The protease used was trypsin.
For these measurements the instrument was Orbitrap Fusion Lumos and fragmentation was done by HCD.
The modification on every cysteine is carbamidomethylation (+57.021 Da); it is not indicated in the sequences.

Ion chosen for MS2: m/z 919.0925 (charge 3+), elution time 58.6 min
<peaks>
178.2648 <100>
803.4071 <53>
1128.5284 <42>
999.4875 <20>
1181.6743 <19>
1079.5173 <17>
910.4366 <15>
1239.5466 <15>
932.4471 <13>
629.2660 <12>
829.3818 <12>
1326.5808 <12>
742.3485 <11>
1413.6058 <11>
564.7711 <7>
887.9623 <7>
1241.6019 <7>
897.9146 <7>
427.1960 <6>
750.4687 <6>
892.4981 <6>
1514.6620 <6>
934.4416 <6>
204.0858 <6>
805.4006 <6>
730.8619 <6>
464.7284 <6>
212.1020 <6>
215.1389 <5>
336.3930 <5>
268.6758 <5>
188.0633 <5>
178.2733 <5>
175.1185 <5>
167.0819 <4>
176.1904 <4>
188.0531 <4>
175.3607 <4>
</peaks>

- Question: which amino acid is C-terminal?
  Residue: lysine (K).

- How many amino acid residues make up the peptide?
  The peptide has 24 residues.

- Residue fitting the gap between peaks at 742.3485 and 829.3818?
  A gap of 87.0333 fits serine (S), residue mass 87.0320.

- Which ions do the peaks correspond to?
  y7 at 803.4071, y8 +E at 932.4471, y9 +F at 1079.5173, y10 +C at 1239.5466, y11 +S at 1326.5808, y12 +S at 1413.6058, y13 +T at 1514.6620, b5 at 629.2660, b6 +L at 742.3485, b7 +S at 829.3818, b8²⁺ +V at 464.7284, b9 +A at 999.4875, b10 +E at 1128.5284, b10²⁺ at 564.7711, b11 +I at 1241.6019, b8-H2O at 910.4366, int. PN at 212.1020, int. IT at 215.1389, int. PNSQ at 427.1960

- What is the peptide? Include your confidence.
  AYHEQLSVAEITSSCFEPNSQMVK
Match confidence: very high

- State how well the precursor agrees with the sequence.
  The m/z should be 919.0949 in theory, so the error is -2.6 ppm.

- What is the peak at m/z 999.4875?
  m/z 999.4875 is labelled b9, which refers to the first 9 residues (AYHEQLSVA), charge 1+.

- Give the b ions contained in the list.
  b5, b6, b7, b8, b9, b10 and b11.